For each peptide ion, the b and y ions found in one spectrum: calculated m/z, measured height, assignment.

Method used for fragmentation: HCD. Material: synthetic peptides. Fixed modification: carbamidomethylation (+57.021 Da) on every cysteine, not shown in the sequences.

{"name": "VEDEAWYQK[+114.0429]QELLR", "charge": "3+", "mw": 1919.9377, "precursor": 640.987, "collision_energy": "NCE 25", "peakList": [[175.119,11,"y1"],[229.118,37,"b2"],[288.203,10,"y2"],[344.145,7,"b3"],[401.287,9,"y3"],[450.767,9,"y6^2"],[473.188,5,"b4"],[514.796,5,"y7^2"],[530.330,13,"y4"],[544.225,5,"b5"],[596.328,32,"y8^2"],[658.388,21,"y5"],[689.367,34,"y9^2"],[724.886,28,"y10^2"],[730.304,7,"b6"],[789.407,13,"y11^2"],[846.921,100,"y12^2"],[900.526,19,"y6"],[911.442,47,"y13^2"],[1028.585,14,"y7"],[1191.648,19,"y8"],[1377.727,3,"y9"]]}

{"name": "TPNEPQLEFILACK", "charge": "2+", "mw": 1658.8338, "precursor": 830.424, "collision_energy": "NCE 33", "peakList": [[147.113,21,"y1"],[199.108,65,"b2"],[307.143,86,"y2"],[313.151,37,"b3"],[378.181,65,"y3"],[442.193,82,"b4"],[491.265,57,"y4"],[539.246,2,"b5"],[604.349,23,"y5"],[609.831,26,"y10^2"],[667.305,7,"b6"],[674.352,1,"y11^2"],[751.417,28,"y6"],[779.900,14,"y13^2"],[780.389,19,"b7"],[880.460,24,"y7"],[909.431,9,"b8"],[993.544,22,"y8"],[1056.500,13,"b9"],[1121.602,8,"y9"],[1169.584,8,"b10"],[1218.655,100,"y10"],[1282.668,2,"b11"],[1347.698,8,"y11"],[1461.741,8,"y12"]]}

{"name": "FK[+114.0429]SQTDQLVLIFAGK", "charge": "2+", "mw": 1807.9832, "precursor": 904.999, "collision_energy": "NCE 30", "peakList": [[147.113,10,"y1"],[204.134,29,"y2"],[275.171,44,"y3"],[390.214,58,"b2"],[422.240,100,"y4"],[477.246,21,"b3"],[531.764,4,"b8^2"],[535.324,41,"y5"],[581.299,10,"b9^2"],[605.304,8,"b4"],[637.841,11,"b10^2"],[648.408,54,"y6"],[706.352,6,"b5"],[747.476,19,"y7"],[821.379,8,"b6"],[831.465,23,"y14^2"],[831.946,7,"b14^2"],[860.560,10,"y8"],[949.437,5,"b7"],[988.619,13,"y9"],[1062.521,17,"b8"],[1103.646,22,"y10"],[1161.590,16,"b9"],[1204.694,31,"y11"],[1274.674,16,"b10"],[1332.752,13,"y12"],[1387.758,14,"b11"],[1419.784,99,"y13"]]}

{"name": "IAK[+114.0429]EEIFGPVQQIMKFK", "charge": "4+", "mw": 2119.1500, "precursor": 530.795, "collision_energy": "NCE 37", "peakList": [[147.113,37,"y1"],[185.128,22,"b2"],[294.181,56,"y2"],[343.179,6,"b5^2"],[373.551,15,"y9^3"],[422.276,32,"y3"],[427.266,16,"b3"],[461.763,7,"y7^2"],[511.297,21,"y8^2"],[553.317,58,"y4"],[556.309,8,"b4"],[559.823,67,"y9^2"],[588.334,100,"y10^2"],[661.868,44,"y11^2"],[666.401,35,"y5"],[685.352,67,"b5"],[718.410,7,"y12^2"],[794.459,37,"y6"],[798.436,28,"b6"],[922.518,53,"y7"],[1021.586,31,"y8"],[1118.639,9,"y9"],[1175.661,12,"y10"]]}

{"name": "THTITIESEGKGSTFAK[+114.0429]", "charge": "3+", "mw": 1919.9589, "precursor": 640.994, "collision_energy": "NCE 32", "peakList": [[239.114,100,"b2"],[261.156,79,"y1"],[332.193,31,"y2"],[334.192,3,"b6^2"],[340.162,25,"b3"],[453.246,9,"b4"],[479.261,6,"y3"],[554.293,13,"b5"],[563.280,4,"y10^2"],[667.377,11,"b6"],[724.362,5,"y6"],[734.868,5,"y13^2"],[796.420,16,"b7"],[830.912,7,"b16^2"],[852.457,7,"y7"],[883.452,7,"b8"],[909.479,10,"y8"],[1012.495,7,"b9"],[1038.521,5,"y9"],[1069.516,7,"b10"],[1125.553,11,"y10"],[1254.596,6,"y11"]]}

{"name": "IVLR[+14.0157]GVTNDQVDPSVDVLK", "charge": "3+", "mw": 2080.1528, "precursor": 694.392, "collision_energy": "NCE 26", "peakList": [[147.113,3,"y1"],[213.160,14,"b2"],[260.197,4,"y2"],[359.265,3,"y3"],[379.226,36,"y7^2"],[434.274,3,"b8^2"],[436.740,11,"y8^2"],[474.292,5,"y4"],[491.788,29,"b9^2"],[496.361,3,"b4"],[555.817,48,"b10^2"],[573.361,1,"y5"],[605.351,13,"b11^2"],[652.450,20,"b6"],[660.393,6,"y6"],[662.865,10,"b12^2"],[753.498,11,"b7"],[757.445,98,"y7"],[867.541,15,"b8"],[872.472,100,"y8"],[935.007,8,"y17^2"],[971.541,40,"y9"],[982.568,20,"b9"],[1099.599,3,"y10"],[1110.627,27,"b10"],[1209.695,6,"b11"],[1324.722,8,"b12"]]}

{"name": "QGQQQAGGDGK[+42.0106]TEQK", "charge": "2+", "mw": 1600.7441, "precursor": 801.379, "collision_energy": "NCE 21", "peakList": [[147.113,12,"y1"],[186.087,1,"b2"],[275.171,18,"y2"],[314.146,19,"b3"],[404.214,15,"y3"],[442.204,17,"b4"],[505.262,35,"y4"],[570.263,15,"b5"],[580.781,2,"y11^2"],[641.300,20,"b6"],[644.810,12,"y12^2"],[675.367,5,"y5"],[698.322,5,"b7"],[708.839,19,"y13^2"],[732.389,34,"y6"],[737.350,10,"y14^2"],[755.343,2,"b8"],[847.416,12,"y7"],[870.370,17,"b9"],[904.437,25,"y8"],[927.391,4,"b10"],[961.458,100,"y9"],[1032.496,76,"y10"],[1097.497,8,"b11"],[1160.554,25,"y11"],[1198.545,5,"b12"],[1288.613,12,"y12"],[1327.587,8,"b13"],[1455.646,4,"b14"]]}

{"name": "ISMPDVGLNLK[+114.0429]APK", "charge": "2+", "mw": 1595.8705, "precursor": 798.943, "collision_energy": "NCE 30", "peakList": [[147.113,2,"y1"],[201.123,15,"b2"],[244.166,22,"y2"],[315.203,13,"y3"],[332.164,1,"b3"],[527.324,4,"y9^2"],[544.244,1,"b5"],[557.341,10,"y4"],[633.364,100,"y11^2"],[670.425,8,"y5"],[698.884,25,"y12^2"],[742.401,1,"y13^2"],[784.468,19,"y6"],[897.552,9,"y7"],[954.573,52,"y8"],[1053.641,18,"y9"],[1168.668,12,"y10"],[1265.721,49,"y11"],[1396.762,2,"y12"],[1483.794,2,"y13"]]}

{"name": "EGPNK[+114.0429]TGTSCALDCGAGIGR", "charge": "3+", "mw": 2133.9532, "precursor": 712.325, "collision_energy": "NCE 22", "peakList": [[175.119,4,"y1"],[232.140,32,"y2"],[345.224,6,"y3"],[345.671,10,"y7^2"],[398.167,3,"b4"],[402.246,27,"y4"],[403.185,7,"y8^2"],[459.727,15,"y9^2"],[473.283,10,"y5"],[495.245,6,"y10^2"],[530.305,35,"y6"],[573.746,8,"b10^2"],[575.261,6,"y11^2"],[609.264,24,"b11^2"],[618.777,9,"y12^2"],[640.305,8,"b5"],[665.806,21,"b12^2"],[669.300,5,"y13^2"],[690.335,45,"y7"],[697.811,11,"y14^2"],[723.320,28,"b13^2"],[741.353,5,"b6"],[748.335,21,"y15^2"],[803.335,6,"b14^2"],[805.362,100,"y8"],[831.846,5,"b15^2"],[867.365,8,"b16^2"],[869.404,9,"y16^2"],[895.875,5,"b17^2"],[899.422,5,"b8"],[918.446,41,"y9"],[926.425,3,"y17^2"],[952.417,7,"b18^2"],[974.952,4,"y18^2"],[986.454,6,"b9"],[989.483,20,"y10"],[1146.484,4,"b10"],[1149.514,7,"y11"],[1217.521,8,"b11"],[1330.606,3,"b12"],[1445.633,4,"b13"]]}

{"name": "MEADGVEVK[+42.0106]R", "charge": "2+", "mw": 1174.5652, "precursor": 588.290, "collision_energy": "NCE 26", "peakList": [[175.119,5,"y1"],[261.090,65,"b2"],[332.127,18,"b3"],[345.224,8,"y2"],[444.293,13,"y3"],[447.154,11,"b4"],[458.248,4,"y8^2"],[504.176,3,"b5"],[522.770,3,"y9^2"],[573.336,52,"y4"],[603.244,5,"b6"],[672.404,11,"y5"],[729.425,42,"y6"],[732.287,2,"b7"],[844.452,41,"y7"],[915.489,100,"y8"],[1044.532,16,"y9"]]}